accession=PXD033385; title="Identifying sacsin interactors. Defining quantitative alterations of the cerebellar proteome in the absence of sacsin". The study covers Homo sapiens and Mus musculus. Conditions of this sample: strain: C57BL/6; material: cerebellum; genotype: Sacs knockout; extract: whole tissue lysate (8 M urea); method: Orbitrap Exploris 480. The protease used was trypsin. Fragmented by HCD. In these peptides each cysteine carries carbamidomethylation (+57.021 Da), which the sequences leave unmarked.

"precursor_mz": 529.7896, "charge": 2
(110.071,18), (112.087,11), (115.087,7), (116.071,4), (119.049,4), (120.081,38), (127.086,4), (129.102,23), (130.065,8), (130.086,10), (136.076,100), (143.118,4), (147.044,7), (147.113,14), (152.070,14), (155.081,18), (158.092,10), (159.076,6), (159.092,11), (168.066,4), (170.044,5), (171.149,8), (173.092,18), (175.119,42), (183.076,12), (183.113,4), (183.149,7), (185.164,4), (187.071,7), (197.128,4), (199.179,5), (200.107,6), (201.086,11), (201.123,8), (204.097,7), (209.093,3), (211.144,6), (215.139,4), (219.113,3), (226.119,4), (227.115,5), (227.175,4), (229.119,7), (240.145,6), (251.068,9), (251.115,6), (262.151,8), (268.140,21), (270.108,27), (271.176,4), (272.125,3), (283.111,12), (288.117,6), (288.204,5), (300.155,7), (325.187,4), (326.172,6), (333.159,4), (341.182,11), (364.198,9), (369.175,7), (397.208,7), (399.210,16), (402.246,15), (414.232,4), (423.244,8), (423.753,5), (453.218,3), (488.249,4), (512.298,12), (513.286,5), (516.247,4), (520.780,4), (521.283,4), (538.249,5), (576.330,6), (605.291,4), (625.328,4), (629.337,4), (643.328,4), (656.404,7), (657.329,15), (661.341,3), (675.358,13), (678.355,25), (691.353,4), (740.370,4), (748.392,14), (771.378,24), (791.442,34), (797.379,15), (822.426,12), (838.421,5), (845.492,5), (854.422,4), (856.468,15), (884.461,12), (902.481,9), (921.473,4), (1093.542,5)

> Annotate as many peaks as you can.
175.119  y1 +R
288.204  y2 +L
402.246  y3 +N
678.355  y5 +FE
791.442  y6 +L
268.140  b2 +[Gln->pyro-Glu]-QR
657.329  b5 +LFE
771.378  b6 +N
884.461  b7 +L
158.092  y1-NH3
271.176  y2-NH3
251.115  b2-NH3
364.198  b3-NH3
240.145  a2
629.337  a5
856.468  a7
520.780  precursor-H2O²⁺
521.283  precursor-NH3²⁺
112.087  Imm-R-NH3
120.081  Imm-F

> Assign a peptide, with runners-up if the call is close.
[Gln->pyro-Glu]-QRLFENLR
Match probability: 0.99

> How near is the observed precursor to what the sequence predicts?
The m/z should be 529.7907 in theory, so the error is -2.1 ppm.